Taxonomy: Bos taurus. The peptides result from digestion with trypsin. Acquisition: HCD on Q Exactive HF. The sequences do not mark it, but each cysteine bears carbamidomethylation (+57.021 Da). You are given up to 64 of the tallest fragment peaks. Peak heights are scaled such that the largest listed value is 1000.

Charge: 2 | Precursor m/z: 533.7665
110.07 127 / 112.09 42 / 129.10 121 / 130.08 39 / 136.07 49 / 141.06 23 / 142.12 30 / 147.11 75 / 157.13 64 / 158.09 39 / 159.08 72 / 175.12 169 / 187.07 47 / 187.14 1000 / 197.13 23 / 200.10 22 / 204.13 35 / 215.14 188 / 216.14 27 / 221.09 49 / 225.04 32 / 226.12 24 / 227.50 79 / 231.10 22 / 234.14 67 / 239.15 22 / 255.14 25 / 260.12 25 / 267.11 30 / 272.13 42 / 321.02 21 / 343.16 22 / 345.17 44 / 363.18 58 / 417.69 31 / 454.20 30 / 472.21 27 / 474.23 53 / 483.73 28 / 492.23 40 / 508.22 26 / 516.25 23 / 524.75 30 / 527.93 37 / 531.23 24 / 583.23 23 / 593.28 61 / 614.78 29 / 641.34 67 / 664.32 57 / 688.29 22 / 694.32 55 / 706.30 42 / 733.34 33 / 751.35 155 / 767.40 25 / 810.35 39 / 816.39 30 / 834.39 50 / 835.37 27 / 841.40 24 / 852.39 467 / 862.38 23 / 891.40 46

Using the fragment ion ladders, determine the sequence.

The precursor m/z of 533.7665 at charge 2+ translates to a neutral mass of 1065.518 Da.

y ladder, read from the C-terminal end, beginning with water plus a proton (19.018):
y1 147.11: +128.09 = K
y2 234.14: +87.03 = S
y4 492.23: +258.09 = possibly E + E
y5 593.28: +101.05 = T
y6 694.32: +101.04 = T
y7 751.35: +57.03 = G
y8 852.39: +101.04 = T
From the last y ion up to MH+: 214.14 = tentatively L/I + T, order unknown

What the steps support is (214.14 Da)TGTT(258.09 Da)SK; they leave the rest open.

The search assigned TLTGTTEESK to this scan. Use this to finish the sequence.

Gap 214.14 -> TL (214.132)
Gap 258.09 -> EE (258.085)
Whole peptide: calculated 1065.519 Da, measured 1065.518.

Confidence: 0.99
Peak annotations: y1-H2O (129.10), y1-NH3 (130.08), int(TG-H2O) (141.06), y1 (147.11), int(TG) (159.08), a2 (187.14), b2-H2O (197.13), b2 (215.14), y2 (234.14), int(TGT) (260.12), y3-H2O (345.17), y8-H2O++ (417.69), y9-H2O++ (474.23), y4 (492.23), y5 (593.28), y6 (694.32), y7-H2O (733.34), y7 (751.35), y8-H2O (834.39), y8-NH3 (835.37), y8 (852.39)